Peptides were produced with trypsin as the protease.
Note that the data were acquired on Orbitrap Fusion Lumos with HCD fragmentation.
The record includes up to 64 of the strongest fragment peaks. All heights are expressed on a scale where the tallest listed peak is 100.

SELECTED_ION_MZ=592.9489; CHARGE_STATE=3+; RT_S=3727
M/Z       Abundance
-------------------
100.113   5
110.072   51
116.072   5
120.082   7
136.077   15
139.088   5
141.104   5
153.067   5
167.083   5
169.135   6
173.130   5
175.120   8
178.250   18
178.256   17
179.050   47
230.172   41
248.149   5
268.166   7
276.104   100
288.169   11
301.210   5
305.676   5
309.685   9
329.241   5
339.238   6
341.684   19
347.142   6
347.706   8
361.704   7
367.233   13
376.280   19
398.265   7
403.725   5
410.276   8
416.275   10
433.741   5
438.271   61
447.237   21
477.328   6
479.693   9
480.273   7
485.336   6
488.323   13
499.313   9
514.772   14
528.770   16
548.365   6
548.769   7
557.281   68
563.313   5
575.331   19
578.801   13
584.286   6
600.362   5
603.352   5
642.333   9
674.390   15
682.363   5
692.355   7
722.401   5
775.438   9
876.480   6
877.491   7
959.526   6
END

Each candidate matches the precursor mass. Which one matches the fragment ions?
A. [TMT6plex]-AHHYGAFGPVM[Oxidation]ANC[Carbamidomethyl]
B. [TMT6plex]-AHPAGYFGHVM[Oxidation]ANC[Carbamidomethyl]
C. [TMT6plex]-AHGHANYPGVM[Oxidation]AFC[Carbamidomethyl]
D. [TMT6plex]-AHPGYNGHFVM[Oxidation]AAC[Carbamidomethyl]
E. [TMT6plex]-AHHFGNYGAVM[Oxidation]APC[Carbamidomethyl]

Pick E, [TMT6plex]-AHHFGNYGAVM[Oxidation]APC[Carbamidomethyl]. Series b and y, matched ions: 5 for A, 4 for B, 4 for C, 4 for D and 13 for E.

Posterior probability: 0.99
Ion assignments:
m/z 276.104: y2+
m/z 557.281: b8++
m/z 438.271: b2+
m/z 110.072: imm H
m/z 179.050: y1+
m/z 230.172: intact tag
m/z 447.237: b6++
m/z 575.331: b3+
m/z 528.770: b7++
m/z 136.077: imm Y
m/z 288.169: b3++
m/z 642.333: b10++
m/z 410.276: a2+
m/z 548.769: b8-NH3++
m/z 361.704: b4++
m/z 120.082: imm F
m/z 584.286: b9-NH3++
m/z 347.142: y3+
m/z 301.210: b1+
m/z 722.401: b4+